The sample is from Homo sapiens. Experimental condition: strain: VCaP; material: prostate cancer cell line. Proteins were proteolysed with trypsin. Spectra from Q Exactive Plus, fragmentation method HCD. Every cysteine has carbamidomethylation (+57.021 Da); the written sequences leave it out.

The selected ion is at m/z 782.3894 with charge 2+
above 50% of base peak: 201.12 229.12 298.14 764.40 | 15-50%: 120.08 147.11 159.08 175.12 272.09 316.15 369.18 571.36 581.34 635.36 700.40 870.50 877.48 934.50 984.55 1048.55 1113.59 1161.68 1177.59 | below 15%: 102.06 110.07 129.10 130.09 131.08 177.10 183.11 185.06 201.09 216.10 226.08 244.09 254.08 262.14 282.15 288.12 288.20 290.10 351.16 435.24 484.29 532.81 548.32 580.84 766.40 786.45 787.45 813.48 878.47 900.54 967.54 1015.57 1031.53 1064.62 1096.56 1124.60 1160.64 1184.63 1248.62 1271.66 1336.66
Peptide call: DLSAENGLESLM[Oxidation]LR
Confidence: secure
Theoretical neutral mass: 1562.7610 Da | Bonds covered: 12 of 13 | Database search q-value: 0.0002 | Species: Homo sapiens | Precursor neutral mass: 1562.764 Da
Fragment matches: {"y1": 175.12, "y2": 288.20, "y3": 435.24, "y4": 548.32, "y5": 635.36, "y6": 764.40, "y7": 877.48, "y8": 934.50, "y9": 1048.55, "y10": 1177.59, "y11": 1248.62, "b2": 229.12, "b3": 316.15, "y5-64": 571.36, "y6-64": 700.40, "y7-64": 813.48, "y8-64": 870.50, "y9-64": 984.55, "y9-17": 1031.53, "y10-64": 1113.59, "y11-64": 1184.63, "y12-64": 1271.66, "b3-18": 298.14, "b4-18": 369.18, "a2": 201.12, "int(SA-28)": 131.08, "int(SA)": 159.08, "int(AE)": 201.09, "int(EN-28)": 216.10, "int(EN-18)": 226.08, "int(EN)": 244.09, "int(SAE)": 288.12, "immonium E": 102.06}